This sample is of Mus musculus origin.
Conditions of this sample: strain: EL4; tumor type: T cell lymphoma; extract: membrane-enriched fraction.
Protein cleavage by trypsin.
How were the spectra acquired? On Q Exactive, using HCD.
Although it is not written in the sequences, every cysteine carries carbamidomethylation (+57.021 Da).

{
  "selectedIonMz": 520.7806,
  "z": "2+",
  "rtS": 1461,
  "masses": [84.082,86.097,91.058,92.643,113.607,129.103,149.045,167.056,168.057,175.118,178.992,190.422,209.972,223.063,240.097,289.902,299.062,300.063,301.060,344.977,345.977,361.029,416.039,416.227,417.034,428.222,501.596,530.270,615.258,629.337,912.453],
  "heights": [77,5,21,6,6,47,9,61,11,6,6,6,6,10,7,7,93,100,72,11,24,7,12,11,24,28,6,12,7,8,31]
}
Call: KGPEVNPGSR
Probability: 90%
Mods: none
Molecular formula: C43H73N15O15
Calculated mass: 1039.5411 Da
Precursor mass error: +5.4 ppm
Share of listed intensity explained: 24%
Neutral mass: 1039.547 Da
Identified fragments:
175.12  y1
416.23  y4
530.27  y5
629.34  y6
428.22  y8²⁺
912.45  y9
84.08  K-NH3 immonium